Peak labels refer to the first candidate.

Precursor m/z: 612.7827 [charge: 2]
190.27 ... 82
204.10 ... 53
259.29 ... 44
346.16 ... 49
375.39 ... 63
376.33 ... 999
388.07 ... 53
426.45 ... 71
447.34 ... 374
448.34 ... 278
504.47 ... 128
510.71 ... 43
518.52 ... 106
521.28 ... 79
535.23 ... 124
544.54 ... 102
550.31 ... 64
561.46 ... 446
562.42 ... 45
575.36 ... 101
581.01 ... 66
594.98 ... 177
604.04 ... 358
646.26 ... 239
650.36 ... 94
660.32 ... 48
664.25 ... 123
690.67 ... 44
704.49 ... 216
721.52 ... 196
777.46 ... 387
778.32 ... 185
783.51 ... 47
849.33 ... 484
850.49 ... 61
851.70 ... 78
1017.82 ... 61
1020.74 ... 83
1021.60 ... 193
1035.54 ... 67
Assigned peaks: [(376.33, "y1 +K[+229.1629]"), (504.47, "y2 +Q"), (561.46, "y3 +G"), (777.46, "y5 +SE"), (1035.54, "y7 +EE"), (518.52, "y7 2+"), (190.27, "b1 +[+42.0106]-M[+15.9949]"), (535.23, "b4 +EES"), (664.25, "b5 +E"), (849.33, "b7 +GQ"), (646.26, "b5-H2O"), (604.04, "precursor-H2O 2+"), (562.42, "y3 isotope"), (778.32, "y5 isotope"), (850.49, "b7 isotope")]
Sequences that fit:
- [+42.0106]-M[+15.9949]EESEGQK[+229.1629] (almost certain, 99%)
PTMs: acetylation on the N-terminus, oxidation on M1 and a TMT 6/10/11-plex tag on K8
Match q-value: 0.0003
Measured neutral mass: 1223.551 Da

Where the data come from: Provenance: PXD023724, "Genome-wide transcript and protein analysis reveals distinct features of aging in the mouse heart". Species: Mus musculus. Whole hearts lysed in SDS buffer, reduced/alkylated, methanol/chloroform precipitated, Lys-C/trypsin digested, TMT 10-plex labelled, basic reversed-phase fractionated into 24 fractions, LC-MS/MS on Orbitrap Fusion. Recorded for this sample: strain: Diversity Outbred; material: heart; mixed in run: 10 mice of ages 6, 12 and 18 months, both sexes. Digestion protease: trypsin. The fragmentation method was CID, and the measurements were made on Orbitrap Fusion. Fragments were measured at unit resolution, so match them within 0.5 m/z.